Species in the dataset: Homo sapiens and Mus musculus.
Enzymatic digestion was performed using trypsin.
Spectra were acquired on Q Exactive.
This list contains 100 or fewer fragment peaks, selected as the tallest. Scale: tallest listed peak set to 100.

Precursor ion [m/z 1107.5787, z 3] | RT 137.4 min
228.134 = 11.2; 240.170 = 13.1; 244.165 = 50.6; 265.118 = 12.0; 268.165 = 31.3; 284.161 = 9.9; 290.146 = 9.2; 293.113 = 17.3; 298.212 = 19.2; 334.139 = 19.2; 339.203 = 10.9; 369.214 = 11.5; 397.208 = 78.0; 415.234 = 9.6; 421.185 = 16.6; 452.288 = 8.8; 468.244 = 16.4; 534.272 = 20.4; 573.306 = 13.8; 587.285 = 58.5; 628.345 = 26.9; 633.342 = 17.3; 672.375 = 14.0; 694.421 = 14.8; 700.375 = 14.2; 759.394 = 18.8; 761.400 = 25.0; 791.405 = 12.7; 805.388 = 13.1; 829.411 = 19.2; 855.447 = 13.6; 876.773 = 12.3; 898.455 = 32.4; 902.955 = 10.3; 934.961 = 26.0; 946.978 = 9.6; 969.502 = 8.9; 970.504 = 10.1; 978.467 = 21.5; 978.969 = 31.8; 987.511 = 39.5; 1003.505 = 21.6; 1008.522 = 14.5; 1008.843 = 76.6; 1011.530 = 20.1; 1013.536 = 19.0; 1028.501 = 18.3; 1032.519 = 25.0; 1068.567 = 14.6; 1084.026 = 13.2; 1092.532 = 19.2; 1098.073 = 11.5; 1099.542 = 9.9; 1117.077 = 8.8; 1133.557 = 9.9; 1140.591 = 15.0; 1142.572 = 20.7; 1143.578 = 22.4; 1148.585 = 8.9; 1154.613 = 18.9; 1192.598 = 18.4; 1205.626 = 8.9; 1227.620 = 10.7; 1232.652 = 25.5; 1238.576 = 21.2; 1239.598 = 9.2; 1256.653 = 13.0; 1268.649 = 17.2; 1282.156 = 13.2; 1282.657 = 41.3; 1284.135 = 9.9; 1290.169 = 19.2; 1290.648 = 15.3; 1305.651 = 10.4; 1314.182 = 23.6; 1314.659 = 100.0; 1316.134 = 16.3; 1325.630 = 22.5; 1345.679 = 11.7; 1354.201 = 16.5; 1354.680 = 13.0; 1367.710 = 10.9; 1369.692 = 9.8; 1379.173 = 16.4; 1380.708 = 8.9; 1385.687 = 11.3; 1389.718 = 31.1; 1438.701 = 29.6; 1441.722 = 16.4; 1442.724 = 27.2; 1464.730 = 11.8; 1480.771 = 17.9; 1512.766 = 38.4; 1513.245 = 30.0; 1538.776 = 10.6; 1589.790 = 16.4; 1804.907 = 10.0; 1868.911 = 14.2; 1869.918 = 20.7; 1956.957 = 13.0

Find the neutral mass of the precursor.
Applying (m/z − 1.00728) × 3 yields 3319.714 Da.

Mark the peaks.
290.146,y2
421.185,y3
534.272,y4
633.342,y5
761.400,y6
898.455,y7
1011.530,y8
1140.591,y9
1268.649,y10
1367.710,y11
1868.911,y15
934.961,y15^2
978.467,y16^2
1148.585,y19^2
298.212,b3
452.288,b5
694.421,b7
1804.907,y15-CH4SO
902.955,y15-CH4SO^2
1305.651,y22-NH3^2
1369.692,y23-H2O^2
1538.776,y27-H2O^2
1385.687,b25-NH3^2
978.969,y16^2+i
1869.918,y15+i

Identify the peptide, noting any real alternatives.
1. ILAPGIEPFSLQVSPQEM[Oxidation]VQEIHQVLMDR (prob. 90%)
Likely co-fragmented peptide: EYFGEFGEIEAIELPMDPK (2+, m/z 1107.52): y2 244.165, b2 293.113, y5 587.285, y6 700.375, y7 829.411, y9 1013.536, y10 1142.572, y13 1441.722